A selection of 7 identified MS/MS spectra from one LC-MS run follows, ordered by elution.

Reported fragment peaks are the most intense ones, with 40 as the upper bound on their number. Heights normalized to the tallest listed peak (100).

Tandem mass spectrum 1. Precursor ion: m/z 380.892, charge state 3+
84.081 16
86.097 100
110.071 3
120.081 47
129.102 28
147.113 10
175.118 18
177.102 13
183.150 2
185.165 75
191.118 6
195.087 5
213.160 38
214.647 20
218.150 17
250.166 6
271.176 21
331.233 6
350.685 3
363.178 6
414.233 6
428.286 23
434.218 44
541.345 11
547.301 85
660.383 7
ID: GDKLLDAPLAK
Reliability: secure
Explained intensity: 38%
Species: Pseudomonas putida
Matched peaks:
* 84.08 = immonium K-NH3
* 86.10 = immonium L/I
* 129.10 = y1-H2O
* 147.11 = y1
* 214.65 = y4^2
* 218.15 = y2
* 250.17 = y5^2
* 331.23 = y3
* 414.23 = b4
* 428.29 = y4
Likely interfering peptide: VLIAGMR [z=2] - y1 175.12, b2 213.16, y3 363.18, y4 434.22, y5 547.30, y6 660.38

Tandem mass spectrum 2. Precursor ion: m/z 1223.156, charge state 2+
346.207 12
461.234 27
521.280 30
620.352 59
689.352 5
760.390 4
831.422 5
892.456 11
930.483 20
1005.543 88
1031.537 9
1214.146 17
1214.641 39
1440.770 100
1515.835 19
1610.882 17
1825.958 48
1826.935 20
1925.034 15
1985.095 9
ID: LAQAHVSQGLPGKLDVAALDDAQK
Reliability: secure
Explained intensity: 96%
Species: Pseudomonas putida
Matched peaks:
* 346.21 = y3
* 461.23 = y4
* 521.28 = b5
* 620.35 = b6
* 689.35 = y6
* 760.39 = y7
* 831.42 = y8
* 892.46 = b9
* 930.48 = y9
* 1005.54 = b10
* 1031.54 = y20^2
* 1214.15 = parent-H2O^2
* 1214.64 = parent-NH3^2
* 1440.77 = y14
* 1515.84 = b15
* 1610.88 = y16
* 1825.96 = y18
* 1925.03 = y19
* 1985.10 = b20

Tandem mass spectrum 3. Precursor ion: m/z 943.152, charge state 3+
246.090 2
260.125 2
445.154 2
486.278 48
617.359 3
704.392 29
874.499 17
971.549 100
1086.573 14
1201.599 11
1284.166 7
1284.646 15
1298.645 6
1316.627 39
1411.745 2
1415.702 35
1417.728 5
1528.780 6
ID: TGTPNTAEGDKILIVDDDPGLSSLLER selected as M+1
Reliability: probable
Explained intensity: 93%
Matched peaks:
* 260.13 = b3
* 445.15 = internal VDDD
* 486.28 = y9^2
* 617.36 = y5
* 704.39 = y6
* 874.50 = y8
* 971.55 = y9
* 1086.57 = y10
* 1201.60 = y11
* 1284.17 = y24^2
* 1298.65 = b13
* 1316.63 = y12
* 1411.75 = b14
* 1415.70 = y13
* 1528.78 = y14

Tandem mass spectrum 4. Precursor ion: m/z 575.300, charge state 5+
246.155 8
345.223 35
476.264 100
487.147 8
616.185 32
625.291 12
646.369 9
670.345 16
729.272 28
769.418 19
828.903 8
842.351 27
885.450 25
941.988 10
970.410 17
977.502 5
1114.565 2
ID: IERAEAVADDETLDKLIAASDAVMVAR
Reliability: probable
Explained intensity: 65%
Species: Pseudomonas putida
Matched peaks:
* 246.16 = y2
* 345.22 = y3
* 476.26 = y4
* 646.37 = y6
* 670.35 = b6
* 769.42 = b7
* 828.90 = b15^2
* 885.45 = b16^2
* 941.99 = b17^2
* 977.50 = b18^2

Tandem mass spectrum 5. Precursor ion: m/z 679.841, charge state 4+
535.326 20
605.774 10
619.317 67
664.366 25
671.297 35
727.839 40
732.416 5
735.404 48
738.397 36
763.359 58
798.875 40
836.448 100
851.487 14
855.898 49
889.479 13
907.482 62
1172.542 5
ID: NDAHKLIEEC[Carbamidomethyl]MLAANVATAEFLQK
Reliability: probable
Explained intensity: 80%
Species: Pseudomonas putida
Matched peaks:
* 535.33 = y4
* 605.77 = b10^2
* 664.37 = y5
* 671.30 = b11^2
* 727.84 = b12^2
* 735.40 = y6
* 763.36 = b13^2
* 798.88 = b14^2
* 836.45 = y7
* 855.90 = b15^2
* 889.48 = y8-H2O
* 907.48 = y8

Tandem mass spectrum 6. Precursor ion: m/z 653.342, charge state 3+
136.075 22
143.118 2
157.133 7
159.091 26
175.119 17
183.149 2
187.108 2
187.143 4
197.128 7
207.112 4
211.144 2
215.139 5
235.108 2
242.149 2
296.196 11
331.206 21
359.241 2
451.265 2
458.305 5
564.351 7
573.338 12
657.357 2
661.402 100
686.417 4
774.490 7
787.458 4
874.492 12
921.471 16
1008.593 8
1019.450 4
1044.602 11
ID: VFIM[Oxidation]DQAESFLPLYLR
Reliability: probable
Explained intensity: 65%
Species: Pseudomonas putida
Matched peaks:
* 136.08 = immonium Y
* 175.12 = y1
* 183.15 = internal LP-CO
* 207.11 = internal SF-CO
* 211.14 = internal LP
* 235.11 = internal SF
* 331.21 = y5^2
* 451.27 = y3
* 564.35 = y4
* 661.40 = y5
* 774.49 = y6
* 921.47 = y15-NH3^2
* 1008.59 = y8
* 1019.45 = b9-H2O
Likely interfering peptide: ITVLGATGSIGLSTLDVIAR [z=3] - b2 215.14, y3 359.24, y5 573.34, y6 686.42, y10 1044.60

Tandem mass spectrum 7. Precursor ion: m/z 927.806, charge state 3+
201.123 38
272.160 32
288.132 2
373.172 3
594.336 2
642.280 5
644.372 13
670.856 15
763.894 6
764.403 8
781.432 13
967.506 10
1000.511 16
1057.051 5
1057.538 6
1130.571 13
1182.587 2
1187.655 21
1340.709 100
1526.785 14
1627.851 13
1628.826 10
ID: TVAFSYIGSDITWPIYWHGALGQAK
Reliability: probable
Explained intensity: 87%
Species: Pseudomonas putida
Matched peaks:
* 201.12 = b2
* 272.16 = b3
* 288.13 = internal TW
* 373.17 = internal IGSD
* 644.37 = y7
* 670.86 = y12^2
* 763.89 = y13^2
* 764.40 = b7-H2O
* 781.43 = y8
* 967.51 = y9
* 1000.51 = y18^2
* 1057.05 = y19^2
* 1130.57 = y10
* 1340.71 = y12
* 1526.79 = y13
* 1627.85 = y14

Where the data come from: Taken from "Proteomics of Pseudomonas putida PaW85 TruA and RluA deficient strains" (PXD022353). Material from Pseudomonas putida KT2440 was analysed. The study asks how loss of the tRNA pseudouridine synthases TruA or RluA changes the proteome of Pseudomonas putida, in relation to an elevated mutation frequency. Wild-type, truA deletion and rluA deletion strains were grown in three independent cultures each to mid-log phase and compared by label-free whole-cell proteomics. The sample: strain: PaW85 (KT2440 isogenic); material: whole cells; genotype: wild type; medium: M9 glucose + casamino acids; time: mid-log phase. Proteolysis: trypsin. Run on LTQ Orbitrap XL.